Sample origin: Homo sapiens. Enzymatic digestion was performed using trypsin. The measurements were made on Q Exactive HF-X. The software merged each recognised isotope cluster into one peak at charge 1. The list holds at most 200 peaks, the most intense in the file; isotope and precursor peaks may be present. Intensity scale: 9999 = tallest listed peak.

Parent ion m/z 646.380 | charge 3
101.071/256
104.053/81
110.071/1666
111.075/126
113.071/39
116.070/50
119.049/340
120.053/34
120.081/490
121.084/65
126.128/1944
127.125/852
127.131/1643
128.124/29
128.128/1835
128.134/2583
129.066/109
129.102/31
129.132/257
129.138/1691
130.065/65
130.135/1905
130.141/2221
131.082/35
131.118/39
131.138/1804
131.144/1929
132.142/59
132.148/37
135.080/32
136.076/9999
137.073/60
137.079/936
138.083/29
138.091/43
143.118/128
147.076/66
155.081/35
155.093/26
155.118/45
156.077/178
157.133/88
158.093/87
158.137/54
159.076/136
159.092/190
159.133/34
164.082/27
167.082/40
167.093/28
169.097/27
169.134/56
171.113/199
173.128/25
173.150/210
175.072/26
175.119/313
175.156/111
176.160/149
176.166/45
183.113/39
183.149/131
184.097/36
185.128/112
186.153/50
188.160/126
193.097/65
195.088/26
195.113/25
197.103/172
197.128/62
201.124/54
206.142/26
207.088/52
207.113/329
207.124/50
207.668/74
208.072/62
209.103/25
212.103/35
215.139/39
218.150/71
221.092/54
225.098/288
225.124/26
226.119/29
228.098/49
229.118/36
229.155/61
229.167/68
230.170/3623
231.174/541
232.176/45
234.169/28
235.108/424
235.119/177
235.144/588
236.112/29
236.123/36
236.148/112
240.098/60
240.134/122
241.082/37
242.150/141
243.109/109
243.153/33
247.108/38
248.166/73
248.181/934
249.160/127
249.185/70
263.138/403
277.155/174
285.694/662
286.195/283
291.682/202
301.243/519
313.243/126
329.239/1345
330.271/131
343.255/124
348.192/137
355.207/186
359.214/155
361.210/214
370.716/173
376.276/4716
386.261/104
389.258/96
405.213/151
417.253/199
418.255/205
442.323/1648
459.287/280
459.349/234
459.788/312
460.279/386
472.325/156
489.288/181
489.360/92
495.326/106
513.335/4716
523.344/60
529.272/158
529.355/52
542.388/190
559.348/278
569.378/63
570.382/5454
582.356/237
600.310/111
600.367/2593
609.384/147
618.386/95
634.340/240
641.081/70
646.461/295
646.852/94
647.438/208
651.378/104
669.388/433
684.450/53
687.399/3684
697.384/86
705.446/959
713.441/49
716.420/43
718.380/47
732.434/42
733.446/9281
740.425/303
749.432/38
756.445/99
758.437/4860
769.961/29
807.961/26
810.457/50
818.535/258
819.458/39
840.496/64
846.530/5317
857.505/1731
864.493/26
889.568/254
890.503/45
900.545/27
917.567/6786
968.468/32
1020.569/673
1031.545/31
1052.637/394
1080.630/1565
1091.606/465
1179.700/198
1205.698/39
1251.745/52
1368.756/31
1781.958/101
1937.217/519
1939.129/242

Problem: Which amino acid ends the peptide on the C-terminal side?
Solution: Lysine, K.

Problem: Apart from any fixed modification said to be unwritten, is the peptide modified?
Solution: Modified: yes (a TMT 6/10/11-plex tag on the N-terminus and a TMT 6/10/11-plex tag on K13).

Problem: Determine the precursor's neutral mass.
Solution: 1936.118 Da = 3 × (m/z − 1.00728).

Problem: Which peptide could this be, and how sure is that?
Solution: (tmt)-VIQYLAYVASSHK(tmt), probability 0.99

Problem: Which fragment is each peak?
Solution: y1+ at 376.276, y2+ at 513.335, y3+ at 600.367, y4+ at 687.399, y5+ at 758.437, y6+ at 857.505, y7+ at 1020.569, y8+ at 1091.606, b1+ at 329.239, b2+ at 442.323, b3+ at 570.382, b4+ at 733.446, b5+ at 846.530, b6+ at 917.567, b7+ at 1080.630, b8+ at 1179.700, y2-H2O+ at 495.326, y3-H2O+ at 582.356, y3-H2O++ at 291.682, y4-H2O+ at 669.388, y5-H2O+ at 740.425, y5-H2O++ at 370.716, b4-NH3+ at 716.420, b6-NH3+ at 900.545, a1+ at 301.243, a3+ at 542.388, a4+ at 705.446, a5+ at 818.535, a6+ at 889.568, a7+ at 1052.637, int. AS-CO at 131.082, int. VA-CO at 143.118, int. SS-CO at 147.076, int. LA-CO at 157.133, int. AS at 159.076, int. VA at 171.113, int. SS at 175.072, int. LA at 185.128, int. SH-CO at 197.103, int. SH-H2O at 207.088, int. AY-CO at 207.113, int. SH at 225.098, int. AY at 235.108, int. YV-CO at 235.144, int. IQ at 242.150, int. YL-CO at 249.160, int. YV at 263.138, int. YL at 277.155, int. YLA at 348.192, int. IQY at 405.213, Q immonium at 101.071, H immonium at 110.071, Y immonium at 136.076, cleaved tag at 230.170, tag reporter at 126.128, tag reporter at 127.125, tag reporter at 127.131, tag reporter at 128.124, tag reporter at 128.128, tag reporter at 128.134, tag reporter at 129.132, tag reporter at 129.138, tag reporter at 130.135, tag reporter at 130.141, tag reporter at 131.138, tag reporter at 131.144, H immonium isotope at 111.075, tag reporter isotope at 132.142, tag reporter isotope at 132.148, Y immonium isotope at 137.079, Y immonium 2nd isotope at 138.083, cleaved tag isotope at 231.174, cleaved tag 2nd isotope at 232.176, int. AY isotope at 236.112, int. YV-CO isotope at 236.148, int. IQ isotope at 243.153

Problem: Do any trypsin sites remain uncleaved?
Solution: There are none.

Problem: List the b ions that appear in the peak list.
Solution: b1, b2, b3, b4, b5, b6, b7 and b8.